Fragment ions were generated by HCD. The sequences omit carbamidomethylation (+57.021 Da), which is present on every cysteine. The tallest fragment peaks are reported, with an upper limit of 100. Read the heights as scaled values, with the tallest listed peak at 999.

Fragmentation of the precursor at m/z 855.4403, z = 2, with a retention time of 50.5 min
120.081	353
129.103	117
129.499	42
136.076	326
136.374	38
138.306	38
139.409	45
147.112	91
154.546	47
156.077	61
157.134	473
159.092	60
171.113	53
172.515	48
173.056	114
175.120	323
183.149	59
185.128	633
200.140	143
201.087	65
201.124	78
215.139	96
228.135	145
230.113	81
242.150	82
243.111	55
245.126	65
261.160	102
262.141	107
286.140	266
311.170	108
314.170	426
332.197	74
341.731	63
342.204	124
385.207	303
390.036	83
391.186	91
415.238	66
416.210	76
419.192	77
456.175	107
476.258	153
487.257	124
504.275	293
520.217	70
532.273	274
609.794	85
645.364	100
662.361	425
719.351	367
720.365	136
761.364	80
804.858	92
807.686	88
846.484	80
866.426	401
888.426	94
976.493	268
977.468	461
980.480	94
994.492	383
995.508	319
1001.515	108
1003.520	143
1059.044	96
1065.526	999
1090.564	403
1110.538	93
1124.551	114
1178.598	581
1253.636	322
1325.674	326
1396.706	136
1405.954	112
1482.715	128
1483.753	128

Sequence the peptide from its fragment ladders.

From precursor m/z 855.4403 and charge 2+, the neutral mass comes to 1708.866 Da.

y series, C-terminal end first, starting from the mass of water plus a proton (19.018):
y1 147.112: +128.094 = K
y2 262.141: +115.029 = D
y3 391.186: +129.045 = E
y4 504.275: +113.089 = L/I
y6 719.351: +215.076 = a gap that may be N + T, or Q + S (this step gives no order)
y7 866.426: +147.075 = F
y8 994.492: +128.066 = Q
y9 1065.526: +71.034 = A
y10 1178.598: +113.072 = L/I
y11 1325.674: +147.076 = F
y12 1396.706: +71.032 = A
Gap between the last y ion and the whole peptide (MH+): 313.17 = an unresolved gap

b series (read from the N-terminus; start 1.007, a proton):
b2 185.128: +184.121 = a gap that may be A + L/I (this step gives no order)
b3 314.170: +129.042 = E
b4 385.207: +71.037 = A
b5 532.273: +147.066 = F
b6 645.364: +113.091 = L/I

Combined: [184.121]EAFLAQF[215.076]LEDK. These steps give only the mass of each gap. I and L are not distinguished.

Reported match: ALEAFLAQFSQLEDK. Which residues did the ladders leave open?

184.121 Da is AL, whose residues add up to 184.121.
215.076 Da is SQ, whose residues add up to 215.091.
Peptide mass: 1708.867 Da (calculated).

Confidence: high
Assignments: 1065.53: y9, 185.13: b2, 1178.60: y10, 157.13: a2, 977.47: y8-NH3, 314.17: b3, 866.43: y7, 994.49: y8, 719.35: y6, 120.08: imm F, 1325.67: y11, 385.21: b4, 504.28: y4, 532.27: b5, 976.49: y8-H2O, 1396.71: y12, 129.10: y1-H2O, 262.14: y2, 261.16: internal FL, 645.36: b6, 391.19: y3, 147.11: y1, 242.15: internal QL, 332.20: internal AFL, 201.09: internal EA